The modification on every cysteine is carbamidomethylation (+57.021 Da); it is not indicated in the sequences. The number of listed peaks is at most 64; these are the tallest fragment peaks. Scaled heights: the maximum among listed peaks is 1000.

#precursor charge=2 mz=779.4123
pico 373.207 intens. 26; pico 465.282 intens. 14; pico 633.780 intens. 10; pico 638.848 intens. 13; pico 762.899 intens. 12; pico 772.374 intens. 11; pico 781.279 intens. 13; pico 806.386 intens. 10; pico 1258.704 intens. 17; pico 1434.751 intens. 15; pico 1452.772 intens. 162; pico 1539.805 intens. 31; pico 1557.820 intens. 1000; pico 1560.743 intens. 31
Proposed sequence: HLK(+86.04)VEEYVTPEK
P(correct): 40%
Observed mass: 1556.810 Da
Interpreted peaks:
  373.21 y3
  465.28 b3
  1557.82 prec

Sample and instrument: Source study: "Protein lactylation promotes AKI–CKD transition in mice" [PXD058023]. The sample under study is from Mus musculus. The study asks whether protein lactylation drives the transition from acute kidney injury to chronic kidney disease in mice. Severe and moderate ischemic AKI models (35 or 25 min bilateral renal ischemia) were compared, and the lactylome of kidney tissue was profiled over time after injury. For digestion, trypsin was used. Tandem mass spectra were obtained on timsTOF Pro. These are deconvoluted peaks, so an ion of higher charge, the precursor included, can appear at its 1+ m/z.